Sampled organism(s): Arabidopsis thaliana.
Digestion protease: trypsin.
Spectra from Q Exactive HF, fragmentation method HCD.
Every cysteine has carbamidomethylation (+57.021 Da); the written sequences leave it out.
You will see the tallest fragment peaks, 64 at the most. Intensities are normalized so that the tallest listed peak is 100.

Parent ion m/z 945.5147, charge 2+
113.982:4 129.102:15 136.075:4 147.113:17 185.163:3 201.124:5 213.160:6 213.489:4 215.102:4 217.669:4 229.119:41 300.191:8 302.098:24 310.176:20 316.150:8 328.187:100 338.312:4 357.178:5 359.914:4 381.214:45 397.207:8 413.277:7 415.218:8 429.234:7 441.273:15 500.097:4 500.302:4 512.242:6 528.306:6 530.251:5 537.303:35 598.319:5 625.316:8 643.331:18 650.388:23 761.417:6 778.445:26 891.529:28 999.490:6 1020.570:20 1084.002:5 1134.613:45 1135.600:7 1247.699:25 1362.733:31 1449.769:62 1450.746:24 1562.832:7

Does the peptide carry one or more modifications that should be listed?
No.

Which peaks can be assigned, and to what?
{"147.113": "y1", "310.176": "y2", "381.214": "y3", "537.303": "y5", "650.388": "y6", "778.445": "y7", "891.529": "y8", "1020.570": "y9", "1134.613": "y10", "1247.699": "y11", "1362.733": "y12", "1449.769": "y13", "1562.832": "y14", "229.119": "b2", "328.187": "b3", "441.273": "b4", "528.306": "b5", "643.331": "b6", "999.490": "b9", "129.102": "y1-H2O", "761.417": "y7-NH3", "625.316": "b6-H2O", "201.124": "a2", "300.191": "a3", "413.277": "a4", "185.163": "VL-CO internal", "213.160": "VL internal", "215.102": "DV internal", "316.150": "LSD internal", "357.178": "LNE internal", "415.218": "DVLS internal", "429.234": "LSDL internal", "136.075": "imm. Y"}

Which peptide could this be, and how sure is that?
* LDVLSDLNEIQLGVAYK (prob. 0.99)